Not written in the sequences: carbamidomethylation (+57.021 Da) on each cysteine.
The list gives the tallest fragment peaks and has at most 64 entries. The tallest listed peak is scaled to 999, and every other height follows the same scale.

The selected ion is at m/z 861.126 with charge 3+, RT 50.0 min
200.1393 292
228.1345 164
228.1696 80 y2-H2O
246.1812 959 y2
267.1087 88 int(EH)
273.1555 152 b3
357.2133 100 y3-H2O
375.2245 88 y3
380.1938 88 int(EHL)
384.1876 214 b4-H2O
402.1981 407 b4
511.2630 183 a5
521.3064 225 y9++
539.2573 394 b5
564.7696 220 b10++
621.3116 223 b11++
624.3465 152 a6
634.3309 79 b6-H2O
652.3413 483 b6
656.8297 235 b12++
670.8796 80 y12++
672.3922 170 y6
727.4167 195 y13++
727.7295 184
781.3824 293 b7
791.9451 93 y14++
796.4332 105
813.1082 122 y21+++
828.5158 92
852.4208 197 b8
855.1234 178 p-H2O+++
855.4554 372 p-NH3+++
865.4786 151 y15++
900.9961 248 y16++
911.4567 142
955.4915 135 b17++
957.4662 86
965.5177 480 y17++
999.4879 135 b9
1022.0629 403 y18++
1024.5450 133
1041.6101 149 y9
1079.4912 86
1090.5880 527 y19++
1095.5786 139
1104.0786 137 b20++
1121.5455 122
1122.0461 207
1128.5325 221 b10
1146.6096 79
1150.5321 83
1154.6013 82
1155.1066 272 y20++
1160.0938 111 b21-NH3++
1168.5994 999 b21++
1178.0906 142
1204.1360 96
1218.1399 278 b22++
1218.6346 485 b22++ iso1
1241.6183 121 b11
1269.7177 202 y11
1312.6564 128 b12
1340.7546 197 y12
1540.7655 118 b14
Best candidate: SGKEHLEAFELALDNVRPTVEVK (confidence 0.99)
Chemical formula: C114H185N31O37; Calculated mass: 2580.3548 Da; Residues the ladder does not order: S1-G2, L13-D14, N15-R17, P18-V20

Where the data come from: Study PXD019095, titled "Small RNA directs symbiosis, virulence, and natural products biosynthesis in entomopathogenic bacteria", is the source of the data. The sample comes from Photorhabdus laumondii. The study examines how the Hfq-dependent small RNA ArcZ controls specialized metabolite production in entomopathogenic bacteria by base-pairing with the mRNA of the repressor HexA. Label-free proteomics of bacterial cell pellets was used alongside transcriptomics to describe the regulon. Digestion enzyme: trypsin. Instrument for these spectra: Q Exactive.